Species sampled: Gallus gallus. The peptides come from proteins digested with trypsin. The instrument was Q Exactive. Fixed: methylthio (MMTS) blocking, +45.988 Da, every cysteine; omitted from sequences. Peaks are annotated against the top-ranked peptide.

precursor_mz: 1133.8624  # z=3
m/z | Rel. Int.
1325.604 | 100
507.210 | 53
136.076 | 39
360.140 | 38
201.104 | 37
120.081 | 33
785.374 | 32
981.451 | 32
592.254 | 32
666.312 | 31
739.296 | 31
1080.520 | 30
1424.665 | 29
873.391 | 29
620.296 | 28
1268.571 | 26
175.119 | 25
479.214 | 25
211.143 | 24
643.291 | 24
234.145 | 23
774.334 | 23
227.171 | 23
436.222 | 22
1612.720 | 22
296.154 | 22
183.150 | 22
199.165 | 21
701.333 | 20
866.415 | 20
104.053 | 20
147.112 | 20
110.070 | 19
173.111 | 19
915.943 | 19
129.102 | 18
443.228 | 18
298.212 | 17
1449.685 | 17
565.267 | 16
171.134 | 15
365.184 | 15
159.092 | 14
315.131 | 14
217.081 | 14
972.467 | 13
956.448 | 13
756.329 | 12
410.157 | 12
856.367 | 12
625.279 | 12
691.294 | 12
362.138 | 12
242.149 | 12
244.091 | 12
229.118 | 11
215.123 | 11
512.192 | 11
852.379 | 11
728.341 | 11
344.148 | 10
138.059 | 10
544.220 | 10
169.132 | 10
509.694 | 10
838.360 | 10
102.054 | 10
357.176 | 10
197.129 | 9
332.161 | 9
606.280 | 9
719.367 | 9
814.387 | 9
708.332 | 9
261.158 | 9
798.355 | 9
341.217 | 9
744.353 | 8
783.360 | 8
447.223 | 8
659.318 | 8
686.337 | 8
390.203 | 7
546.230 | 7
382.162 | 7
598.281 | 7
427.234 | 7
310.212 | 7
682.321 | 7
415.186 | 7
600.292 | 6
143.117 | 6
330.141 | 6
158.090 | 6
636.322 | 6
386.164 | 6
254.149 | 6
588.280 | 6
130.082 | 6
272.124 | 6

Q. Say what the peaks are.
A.
| m/z | ion |
|---|---|
| 147.112 | y1 +K |
| 234.145 | y2 +S |
| 365.184 | y3 +M |
| 436.222 | y4 +A |
| 565.267 | y5 +E |
| 666.312 | y6 +T |
| 390.203 | y7++ +I |
| 866.415 | y8 +S |
| 981.451 | y9 +D |
| 1080.520 | y10 +V |
| 606.280 | y11++ +M |
| 1268.571 | y12 +G |
| 1325.604 | y13 +G |
| 1424.665 | y14 +V |
| 1612.720 | y16 +GM |
| 415.186 | b4 |
| 643.291 | b6 +DI |
| 774.334 | b7 +M |
| 873.391 | b8 +V |
| 129.102 | y1-H2O |
| 798.355 | y16-NH3++ |
| 512.192 | b5-H2O |
| 625.279 | b6-H2O |
| 756.329 | b7-H2O |
| 956.448 | b9-H2O |
| 102.054 | a1 |
| 272.124 | int. EAA |
| 315.131 | int. NEA |
| 332.161 | int. MVT |
| 357.176 | int. LNE |
| 386.164 | int. NEAA |
| 104.053 | Imm-M |

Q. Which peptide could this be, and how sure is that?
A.
1) EAVDDIMVTLNEAASEVGMVGGMVDSITEAMSK, probability 0.99

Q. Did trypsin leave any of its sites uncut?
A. No, none.